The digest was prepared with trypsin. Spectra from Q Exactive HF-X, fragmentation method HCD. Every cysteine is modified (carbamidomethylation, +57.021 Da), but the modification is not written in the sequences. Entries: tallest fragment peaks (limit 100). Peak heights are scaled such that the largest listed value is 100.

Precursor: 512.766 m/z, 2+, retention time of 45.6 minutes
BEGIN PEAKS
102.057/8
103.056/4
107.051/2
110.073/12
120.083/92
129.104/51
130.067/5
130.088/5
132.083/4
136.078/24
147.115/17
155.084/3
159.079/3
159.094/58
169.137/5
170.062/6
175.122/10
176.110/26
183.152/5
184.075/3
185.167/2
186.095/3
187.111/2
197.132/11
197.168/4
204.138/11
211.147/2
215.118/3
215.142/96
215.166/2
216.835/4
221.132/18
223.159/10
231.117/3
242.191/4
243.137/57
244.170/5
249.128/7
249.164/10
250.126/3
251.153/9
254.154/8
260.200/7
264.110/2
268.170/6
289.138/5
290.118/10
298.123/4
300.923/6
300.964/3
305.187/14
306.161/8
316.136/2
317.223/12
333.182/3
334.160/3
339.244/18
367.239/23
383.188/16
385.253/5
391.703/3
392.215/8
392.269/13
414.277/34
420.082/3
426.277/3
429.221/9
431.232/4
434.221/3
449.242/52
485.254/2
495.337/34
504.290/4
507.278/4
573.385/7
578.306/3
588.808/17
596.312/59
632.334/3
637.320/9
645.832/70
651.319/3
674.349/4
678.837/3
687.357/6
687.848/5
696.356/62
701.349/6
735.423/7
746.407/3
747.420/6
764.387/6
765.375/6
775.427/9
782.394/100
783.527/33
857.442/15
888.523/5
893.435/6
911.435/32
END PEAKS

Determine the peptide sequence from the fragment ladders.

The 2+ precursor at m/z 512.766 corresponds to a neutral mass of 1023.517 Da.

Here is the y series, read from the C-terminus and starting from water plus a proton (19.018):
y1 147.115: +128.097 = K
y2 204.138: +57.023 = G
y3 305.187: +101.049 = T
y4 392.215: +87.028 = S
y5 449.242: +57.027 = G
y6 596.312: +147.070 = F
y7 782.394: +186.082 = W
y8 911.435: +129.041 = E
Last y -> MH+ (whole peptide): 113.09 = L/I

Stepping through the b ions from the N-terminus, beginning from a proton (1.007):
b2 243.137: +242.130 = a gap (could be E + L/I, or K + N, in either order)
b3 429.221: +186.084 = W

The matched peptide reads IEWFGSTGK and has a calculated mass of 1023.503 Da. The steps do not tell L from I, so the letters chosen there are not shown by the ladders.

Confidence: 0.99
Peak annotations: 102.057 [imm. E]; 120.083 [imm. F]; 129.104 [y1-H2O]; 130.088 [y1-NH3]; 147.115 [y1]; 159.079 [internal TG]; 159.094 [imm. W]; 187.111 [y2-NH3]; 204.138 [y2]; 215.142 [a2]; 243.137 [b2]; 298.123 [internal EW-H2O]; 305.187 [y3]; 316.136 [internal EW]; 334.160 [internal WF]; 383.188 [y7-NH3++]; 391.703 [y7++]; 392.215 [y4]; 429.221 [b3]; 431.232 [y5-H2O]; 449.242 [y5]; 578.306 [y6-H2O]; 596.312 [y6]; 764.387 [y7-H2O]; 765.375 [y7-NH3]; 782.394 [y7]; 893.435 [y8-H2O]; 911.435 [y8]